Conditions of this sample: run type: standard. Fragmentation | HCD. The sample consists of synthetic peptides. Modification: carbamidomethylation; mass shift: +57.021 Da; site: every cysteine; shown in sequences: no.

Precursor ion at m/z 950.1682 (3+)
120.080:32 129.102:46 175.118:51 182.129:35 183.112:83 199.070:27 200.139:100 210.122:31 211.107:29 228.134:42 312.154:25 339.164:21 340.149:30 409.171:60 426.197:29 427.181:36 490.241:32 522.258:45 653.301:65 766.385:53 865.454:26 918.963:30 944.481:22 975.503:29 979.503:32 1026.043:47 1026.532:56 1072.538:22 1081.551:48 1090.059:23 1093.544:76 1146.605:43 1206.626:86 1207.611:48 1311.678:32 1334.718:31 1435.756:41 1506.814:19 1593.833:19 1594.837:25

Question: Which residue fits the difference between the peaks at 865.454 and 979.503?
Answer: The gap amounts to 114.049; the matching residue is asparagine (N) at residue mass 114.043.

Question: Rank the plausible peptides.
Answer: QVESLLQTLDQSATKLNNVIYWER
Match probability: 0.99

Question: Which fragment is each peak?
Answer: 175.118 [y1], 490.241 [y3], 653.301 [y4], 766.385 [y5], 865.454 [y6], 979.503 [y7], 1093.544 [y8], 1206.626 [y9], 1334.718 [y10], 1435.756 [y11], 1506.814 [y12], 1593.833 [y13], 918.963 [y15++], 975.503 [y16++], 1026.043 [y17++], 1090.059 [y18++], 1146.605 [y19++], 228.134 [b2], 1081.551 [y18-NH3++], 210.122 [b2-H2O], 211.107 [b2-NH3], 339.164 [b3-H2O], 340.149 [b3-NH3], 426.197 [b4-H2O], 427.181 [b4-NH3], 200.139 [a2], 944.481 [p-NH3+++], 1594.837 [y13 isotope]